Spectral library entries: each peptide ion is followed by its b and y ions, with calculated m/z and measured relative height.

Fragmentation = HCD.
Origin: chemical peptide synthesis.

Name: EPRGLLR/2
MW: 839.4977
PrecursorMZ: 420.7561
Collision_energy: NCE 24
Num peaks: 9
175.119 3 y(1)
288.203 1 y(2)
307.708 1 y(5)++
356.235 100 y(6)++
383.204 1 b(3)
401.287 1 y(3)
458.309 1 y(4)
553.309 1 b(5)
666.393 1 b(6)

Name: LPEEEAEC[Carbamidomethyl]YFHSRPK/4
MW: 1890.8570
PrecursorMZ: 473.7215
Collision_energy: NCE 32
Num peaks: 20
147.113 15 y(1)
211.144 22 b(2)
244.166 21 y(2)
312.682 48 y(5)++
340.187 24 b(3)
365.512 8 y(8)+++
386.217 27 y(6)++
400.267 9 y(3)
467.748 41 y(7)++
469.229 55 b(4)
487.299 77 y(4)
547.764 100 y(8)++
598.272 55 b(5)
612.285 43 y(9)++
624.358 86 y(5)
647.803 21 y(10)++
669.309 19 b(6)
771.426 57 y(6)
776.846 3 y(12)++
934.489 19 y(7)

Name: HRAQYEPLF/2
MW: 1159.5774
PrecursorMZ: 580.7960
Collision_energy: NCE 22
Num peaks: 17
166.086 9 y(1)
279.170 3 y(2)
294.167 3 b(2)
328.667 2 b(5)++
365.204 1 b(3)
376.223 49 y(3)
393.188 12 b(6)++
441.714 76 b(7)++
493.263 4 b(4)
498.257 100 b(8)++
505.266 3 y(4)
656.326 7 b(5)
668.329 1 y(5)
785.369 78 b(6)
867.425 2 y(7)
995.506 11 b(8)
1023.526 1 y(8)

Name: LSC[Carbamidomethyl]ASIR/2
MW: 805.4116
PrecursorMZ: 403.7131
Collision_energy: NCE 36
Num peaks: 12
175.119 45 y(1)
201.123 19 b(2)
288.203 8 y(2)
303.655 4 y(5)++
347.171 1 y(6)++
361.154 1 b(3)
375.235 33 y(3)
432.191 1 b(4)
446.272 62 y(4)
519.223 1 b(5)
606.303 64 y(5)
693.335 100 y(6)

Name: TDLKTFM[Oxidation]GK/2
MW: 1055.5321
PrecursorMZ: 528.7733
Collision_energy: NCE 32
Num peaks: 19
147.113 10 y(1)
204.134 23 y(2)
217.082 62 b(2)
330.166 9 b(3)
351.170 15 y(3)
364.194 18 y(6)++
420.736 76 y(7)++
427.210 1 b(7)++
458.261 4 b(4)
478.250 25 y(8)++
498.238 21 y(4)
559.309 7 b(5)
599.286 100 y(5)
706.377 3 b(6)
727.381 50 y(6)
840.465 21 y(7)
853.412 2 b(7)
910.434 1 b(8)
955.492 4 y(8)

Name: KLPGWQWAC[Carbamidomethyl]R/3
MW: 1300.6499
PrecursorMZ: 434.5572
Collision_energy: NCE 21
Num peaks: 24
168.078 1 y(2)++
175.119 4 y(1)
203.597 3 y(3)++
242.186 21 b(2)
291.674 18 b(5)++
296.637 11 y(4)++
335.150 16 y(2)
339.239 2 b(3)
355.703 10 b(6)++
360.666 5 y(5)++
396.261 8 b(4)
406.187 53 y(3)
448.742 4 b(7)++
453.706 1 y(6)++
482.216 1 y(7)++
484.261 1 b(8)++
530.743 44 y(8)++
582.340 19 b(5)
587.285 1 y(9)++
592.266 100 y(4)
710.398 16 b(6)
720.325 8 y(5)
896.478 1 b(7)
963.425 1 y(7)

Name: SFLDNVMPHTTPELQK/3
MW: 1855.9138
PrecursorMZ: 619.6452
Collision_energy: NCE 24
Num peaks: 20
147.113 5 y(1)
235.108 44 b(2)
348.192 5 b(3)
388.255 2 y(3)
463.219 4 b(4)
477.256 7 y(8)++
525.783 15 y(9)++
591.303 13 y(10)++
614.351 3 y(5)
640.837 9 y(11)++
676.330 3 b(6)
697.858 15 y(12)++
715.398 2 y(6)
755.372 59 y(13)++
807.371 2 b(7)
811.914 100 y(14)++
816.446 3 y(7)
953.505 2 y(8)
1050.558 20 y(9)
1181.598 3 y(10)

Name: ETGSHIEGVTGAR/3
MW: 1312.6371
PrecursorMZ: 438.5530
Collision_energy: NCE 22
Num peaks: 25
152.092 1 y(3)++
175.119 2 y(1)
202.616 32 y(4)++
231.098 2 b(2)
246.156 3 y(2)
252.150 3 y(5)++
280.661 1 y(6)++
303.178 36 y(3)
313.151 1 b(6)++
377.672 1 b(7)++
401.725 1 y(8)++
404.225 100 y(4)
455.717 1 b(9)++
470.254 4 y(9)++
503.294 3 y(5)
512.210 1 b(5)
513.770 3 y(10)++
542.281 38 y(11)++
560.315 17 y(6)
592.805 9 y(12)++
625.294 1 b(6)
689.358 4 y(7)
802.442 1 y(8)
811.358 1 b(8)
910.427 1 b(9)

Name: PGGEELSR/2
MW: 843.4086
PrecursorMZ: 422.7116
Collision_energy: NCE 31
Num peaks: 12
155.081 9 b(2)
175.119 4 y(1)
212.103 3 b(3)
262.151 3 y(2)
341.146 3 b(4)
375.235 6 y(3)
470.188 1 b(5)
504.278 9 y(4)
583.272 1 b(6)
633.320 3 y(5)
690.342 24 y(6)
747.363 100 y(7)